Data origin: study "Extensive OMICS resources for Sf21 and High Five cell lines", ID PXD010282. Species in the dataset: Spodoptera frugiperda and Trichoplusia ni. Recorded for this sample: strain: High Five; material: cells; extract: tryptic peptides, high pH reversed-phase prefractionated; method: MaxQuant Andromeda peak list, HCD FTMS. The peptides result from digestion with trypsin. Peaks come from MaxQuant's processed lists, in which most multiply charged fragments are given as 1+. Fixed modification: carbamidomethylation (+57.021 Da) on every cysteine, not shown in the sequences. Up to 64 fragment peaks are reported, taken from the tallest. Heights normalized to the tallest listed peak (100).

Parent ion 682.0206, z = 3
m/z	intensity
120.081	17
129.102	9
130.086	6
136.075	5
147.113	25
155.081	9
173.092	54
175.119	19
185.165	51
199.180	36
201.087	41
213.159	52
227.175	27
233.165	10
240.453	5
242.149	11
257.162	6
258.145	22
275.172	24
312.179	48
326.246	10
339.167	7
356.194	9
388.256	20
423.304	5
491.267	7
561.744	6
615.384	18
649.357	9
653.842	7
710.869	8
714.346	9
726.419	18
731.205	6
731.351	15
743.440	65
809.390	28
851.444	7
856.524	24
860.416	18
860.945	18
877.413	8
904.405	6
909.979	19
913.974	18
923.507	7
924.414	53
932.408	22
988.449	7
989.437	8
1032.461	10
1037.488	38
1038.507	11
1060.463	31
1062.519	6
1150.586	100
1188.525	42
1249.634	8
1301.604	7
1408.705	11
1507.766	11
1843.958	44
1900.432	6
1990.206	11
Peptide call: AELDREW(diox)QQIQNIIQK
Confidence in the match: 90%
Elemental formula: C88H142N26O30
Matched intensity: 40%
Cleavages seen: 10 of 15
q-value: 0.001
Measured neutral mass: 2043.040 Da
Peaks accounted for:
120.081	17	unknown
129.102	9	y1-H2O
130.086	6	y1-NH3
136.075	5	unknown
147.113	25	y1
155.081	9	unknown
173.092	54	a2
175.119	19	unknown
185.165	51	unknown
199.180	36	unknown
201.087	41	b2
213.159	52	unknown
227.175	27	unknown
233.165	10	unknown
240.453	5	unknown
242.149	11	unknown
257.162	6	y2-H2O
258.145	22	y2-NH3
275.172	24	y2
312.179	48	unknown
326.246	10	unknown
339.167	7	unknown
356.194	9	int. IQN
388.256	20	y3
423.304	5	unknown
491.267	7	unknown
561.744	6	unknown
615.384	18	y5
649.357	9	unknown
653.842	7	unknown
710.869	8	unknown
714.346	9	b6
726.419	18	y6-NH3
731.205	6	unknown
731.351	15	unknown
743.440	65	y6
809.390	28	unknown
851.444	7	unknown
856.524	24	y7
860.416	18	unknown
860.945	18	unknown
877.413	8	unknown
904.405	6	unknown
909.979	19	unknown
913.974	18	y14-NH3^2
923.507	7	unknown
924.414	53	unknown
932.408	22	b7
988.449	7	unknown
989.437	8	unknown
1032.461	10	unknown
1037.488	38	unknown
1038.507	11	unknown
1060.463	31	b8
1062.519	6	unknown
1150.586	100	unknown
1188.525	42	b9
1249.634	8	unknown
1301.604	7	b10
1408.705	11	unknown
1507.766	11	unknown
1843.958	44	y14
1900.432	6	unknown
1990.206	11	unknown